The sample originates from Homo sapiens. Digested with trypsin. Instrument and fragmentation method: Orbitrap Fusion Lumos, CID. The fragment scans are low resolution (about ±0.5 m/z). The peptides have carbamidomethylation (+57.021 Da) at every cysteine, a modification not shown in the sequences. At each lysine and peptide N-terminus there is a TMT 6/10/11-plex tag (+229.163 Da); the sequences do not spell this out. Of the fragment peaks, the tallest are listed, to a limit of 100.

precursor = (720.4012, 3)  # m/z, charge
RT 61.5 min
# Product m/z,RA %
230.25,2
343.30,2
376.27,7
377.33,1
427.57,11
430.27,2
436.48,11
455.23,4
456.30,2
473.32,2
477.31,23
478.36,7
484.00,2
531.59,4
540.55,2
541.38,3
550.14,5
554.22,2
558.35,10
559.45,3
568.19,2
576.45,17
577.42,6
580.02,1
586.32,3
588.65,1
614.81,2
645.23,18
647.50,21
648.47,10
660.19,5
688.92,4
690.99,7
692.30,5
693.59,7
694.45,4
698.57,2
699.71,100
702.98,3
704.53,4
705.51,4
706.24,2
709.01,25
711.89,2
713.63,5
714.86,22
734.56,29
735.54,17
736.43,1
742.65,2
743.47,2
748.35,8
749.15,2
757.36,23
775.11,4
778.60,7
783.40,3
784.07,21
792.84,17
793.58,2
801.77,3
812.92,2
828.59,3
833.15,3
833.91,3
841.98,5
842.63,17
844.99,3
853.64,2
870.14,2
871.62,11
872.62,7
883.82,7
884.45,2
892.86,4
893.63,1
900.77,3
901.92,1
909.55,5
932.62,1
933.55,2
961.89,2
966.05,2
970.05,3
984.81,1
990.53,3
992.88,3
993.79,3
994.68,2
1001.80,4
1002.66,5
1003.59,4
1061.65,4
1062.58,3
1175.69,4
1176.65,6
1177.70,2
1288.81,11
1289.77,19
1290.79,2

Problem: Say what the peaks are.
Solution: 734.56: y5, 757.36: b11++, 477.31: y2, 647.50: y4, 645.23: b9++, 576.45: y3, 735.54: y5 13C, 1288.81: b9, 436.48: y6++, 871.62: y6, 558.35: b3, 648.47: y4 13C, 748.35: b11-H2O++ or b11-NH3++, 376.27: y1, 478.36: y2 13C, 872.62: y6 13C, 577.42: y3 13C, 841.98: b13++, 1061.65: b7, 1175.69: b8, 1062.58: b7 13C, 853.64: y6-H2O, 377.33: y1 13C

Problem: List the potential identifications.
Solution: LSQYPNENLHSAVTK
Conf.: high, 99%

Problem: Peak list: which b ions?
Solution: b3, b7, b8, b9, b11 and b13.

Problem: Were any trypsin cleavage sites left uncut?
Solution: No site was missed.

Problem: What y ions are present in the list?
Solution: y1, y2, y3, y4, y5 and y6.